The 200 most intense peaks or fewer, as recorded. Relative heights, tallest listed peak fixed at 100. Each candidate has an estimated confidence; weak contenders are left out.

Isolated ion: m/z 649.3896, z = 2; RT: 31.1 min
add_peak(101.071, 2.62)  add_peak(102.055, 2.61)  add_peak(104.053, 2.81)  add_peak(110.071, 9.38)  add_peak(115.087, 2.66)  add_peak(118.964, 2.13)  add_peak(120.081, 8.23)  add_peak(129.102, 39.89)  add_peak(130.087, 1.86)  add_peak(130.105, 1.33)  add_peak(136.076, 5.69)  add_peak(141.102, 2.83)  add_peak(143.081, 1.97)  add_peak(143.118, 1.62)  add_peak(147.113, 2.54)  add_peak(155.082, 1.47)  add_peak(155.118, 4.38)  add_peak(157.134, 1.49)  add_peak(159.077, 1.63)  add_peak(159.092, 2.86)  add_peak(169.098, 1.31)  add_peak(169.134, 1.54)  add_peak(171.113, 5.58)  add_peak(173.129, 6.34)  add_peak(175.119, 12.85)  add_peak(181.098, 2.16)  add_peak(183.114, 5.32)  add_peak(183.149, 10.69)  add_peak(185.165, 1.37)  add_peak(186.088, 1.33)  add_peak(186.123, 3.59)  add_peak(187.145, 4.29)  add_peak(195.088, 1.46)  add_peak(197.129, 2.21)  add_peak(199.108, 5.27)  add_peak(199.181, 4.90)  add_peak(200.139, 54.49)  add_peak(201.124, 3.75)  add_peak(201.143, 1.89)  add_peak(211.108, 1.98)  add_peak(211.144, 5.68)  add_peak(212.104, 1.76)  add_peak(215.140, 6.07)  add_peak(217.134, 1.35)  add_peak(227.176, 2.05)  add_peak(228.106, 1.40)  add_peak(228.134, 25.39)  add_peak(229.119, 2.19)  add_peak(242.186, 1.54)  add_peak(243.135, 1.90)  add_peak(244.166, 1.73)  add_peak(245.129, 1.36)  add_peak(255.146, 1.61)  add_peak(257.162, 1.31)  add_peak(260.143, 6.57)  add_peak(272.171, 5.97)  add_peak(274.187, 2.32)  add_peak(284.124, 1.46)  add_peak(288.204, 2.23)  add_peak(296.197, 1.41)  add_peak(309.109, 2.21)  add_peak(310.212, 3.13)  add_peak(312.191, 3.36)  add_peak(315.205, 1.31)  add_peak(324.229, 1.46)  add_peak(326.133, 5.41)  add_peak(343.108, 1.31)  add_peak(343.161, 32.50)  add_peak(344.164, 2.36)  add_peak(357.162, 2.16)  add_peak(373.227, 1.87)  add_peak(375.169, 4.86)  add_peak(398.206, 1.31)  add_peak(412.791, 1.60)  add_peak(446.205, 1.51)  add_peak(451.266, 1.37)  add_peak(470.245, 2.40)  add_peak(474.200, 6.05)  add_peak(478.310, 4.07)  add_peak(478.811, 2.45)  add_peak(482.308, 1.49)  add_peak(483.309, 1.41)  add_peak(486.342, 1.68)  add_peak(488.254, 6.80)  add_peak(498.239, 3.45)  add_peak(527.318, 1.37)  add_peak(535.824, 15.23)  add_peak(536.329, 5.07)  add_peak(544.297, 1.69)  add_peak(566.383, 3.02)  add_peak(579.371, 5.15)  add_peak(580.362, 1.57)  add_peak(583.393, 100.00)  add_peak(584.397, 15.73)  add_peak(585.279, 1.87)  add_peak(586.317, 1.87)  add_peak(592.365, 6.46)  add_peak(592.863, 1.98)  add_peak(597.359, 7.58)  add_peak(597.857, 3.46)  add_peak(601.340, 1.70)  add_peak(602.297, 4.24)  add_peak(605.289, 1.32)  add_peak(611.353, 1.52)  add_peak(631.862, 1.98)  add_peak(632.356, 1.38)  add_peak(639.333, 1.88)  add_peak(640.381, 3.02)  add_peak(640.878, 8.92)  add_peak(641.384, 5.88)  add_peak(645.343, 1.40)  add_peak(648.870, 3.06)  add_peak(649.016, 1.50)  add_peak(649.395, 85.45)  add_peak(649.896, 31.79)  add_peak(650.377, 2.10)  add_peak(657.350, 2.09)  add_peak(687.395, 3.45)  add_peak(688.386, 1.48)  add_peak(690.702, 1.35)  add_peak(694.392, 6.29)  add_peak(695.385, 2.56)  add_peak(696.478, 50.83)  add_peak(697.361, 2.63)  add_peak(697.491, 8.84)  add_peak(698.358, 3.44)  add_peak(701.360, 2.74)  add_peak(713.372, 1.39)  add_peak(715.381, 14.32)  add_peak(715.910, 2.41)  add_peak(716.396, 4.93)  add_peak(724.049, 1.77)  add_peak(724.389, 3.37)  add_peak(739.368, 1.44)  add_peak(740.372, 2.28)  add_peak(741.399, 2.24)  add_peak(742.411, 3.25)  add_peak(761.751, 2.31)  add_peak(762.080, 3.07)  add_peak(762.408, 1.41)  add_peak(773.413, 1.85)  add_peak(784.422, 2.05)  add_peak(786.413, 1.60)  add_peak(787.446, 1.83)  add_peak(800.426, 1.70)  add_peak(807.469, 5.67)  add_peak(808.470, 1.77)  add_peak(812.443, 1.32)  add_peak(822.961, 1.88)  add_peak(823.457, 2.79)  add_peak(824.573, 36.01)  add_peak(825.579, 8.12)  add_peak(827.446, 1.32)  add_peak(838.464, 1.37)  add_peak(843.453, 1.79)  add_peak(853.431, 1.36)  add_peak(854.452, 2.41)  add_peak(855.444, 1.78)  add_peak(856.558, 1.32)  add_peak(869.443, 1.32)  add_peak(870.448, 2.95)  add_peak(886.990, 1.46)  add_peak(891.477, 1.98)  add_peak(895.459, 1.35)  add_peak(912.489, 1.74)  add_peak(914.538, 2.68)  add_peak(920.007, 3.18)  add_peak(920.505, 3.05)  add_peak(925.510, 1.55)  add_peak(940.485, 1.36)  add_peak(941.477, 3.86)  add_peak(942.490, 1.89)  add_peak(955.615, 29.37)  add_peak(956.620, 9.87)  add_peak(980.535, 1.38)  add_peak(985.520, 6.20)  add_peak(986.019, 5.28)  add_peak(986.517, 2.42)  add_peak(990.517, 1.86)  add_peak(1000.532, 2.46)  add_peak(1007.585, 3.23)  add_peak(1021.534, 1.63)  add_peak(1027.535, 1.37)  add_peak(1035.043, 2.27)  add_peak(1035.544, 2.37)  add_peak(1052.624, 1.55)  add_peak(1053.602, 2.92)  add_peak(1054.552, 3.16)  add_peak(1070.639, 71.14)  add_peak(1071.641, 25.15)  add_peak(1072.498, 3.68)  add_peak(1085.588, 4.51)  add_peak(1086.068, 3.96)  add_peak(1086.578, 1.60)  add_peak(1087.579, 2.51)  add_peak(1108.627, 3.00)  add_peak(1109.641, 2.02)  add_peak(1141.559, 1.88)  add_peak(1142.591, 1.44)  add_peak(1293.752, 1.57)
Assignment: NIDMKIPLVVR (confidence 99%)
Modified residues: none
Calculated mass: 1296.7588 Da
Mass error: +4.5 ppm
Matched intensity: 54%
Bond coverage: 10 of 10
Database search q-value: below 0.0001
Peak assignments: [(175.119, "y1"), (274.187, "y2"), (486.342, "y4"), (583.393, "y5"), (696.478, "y6"), (824.573, "y7"), (412.791, "y7^2"), (955.615, "y8"), (478.310, "y8^2"), (1070.639, "y9"), (535.824, "y9^2"), (592.365, "y10^2"), (228.134, "b2"), (343.161, "b3"), (474.200, "b4"), (602.297, "b5"), (715.381, "b6"), (925.510, "b8"), (257.162, "y2-NH3"), (1052.624, "y9-H2O"), (211.108, "b2-NH3"), (326.133, "b3-NH3"), (698.358, "b6-NH3"), (398.206, "b7-NH3^2"), (200.139, "a2"), (446.205, "a4"), (640.381, "p-H2O^2"), (640.878, "p-NH3^2"), (183.149, "internal IP-CO"), (201.124, "internal ID-CO"), (211.144, "internal IP"), (229.119, "internal ID"), (242.186, "internal KI"), (260.143, "internal MK"), (310.212, "internal PLV"), (324.229, "internal IPL"), (373.227, "internal MKI"), (375.169, "internal DMK"), (488.254, "internal IDMK"), (104.053, "immonium M"), (201.143, "a2 13C"), (344.164, "b3 13C"), (478.811, "y8^2 13C"), (536.329, "y9^2 13C"), (584.397, "y5 13C"), (592.863, "y10^2 13C"), (641.384, "p-NH3^2 13C"), (825.579, "y7 13C"), (956.620, "y8 13C"), (1071.641, "y9 13C")]
Probable second peptide in the scan: TPIITVMGHVDHGKTSLLDYIRK/4 at m/z 649.36, with y1 147.113, b2 199.108, b3 312.191, y5 694.392, y6 807.469, y8 1007.585, y11 1293.752

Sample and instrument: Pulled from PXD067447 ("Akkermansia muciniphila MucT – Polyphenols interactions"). Sample origin: Akkermansia muciniphila ATCC BAA-835. Sample conditions: strain: MucT (ATCC BAA-835); material: cells; medium: basal medium; treatment: vehicle control; time: 21 h. The proteins were cleaved with trypsin. Instrument used: Orbitrap Exploris 480. Fragmentation used: HCD.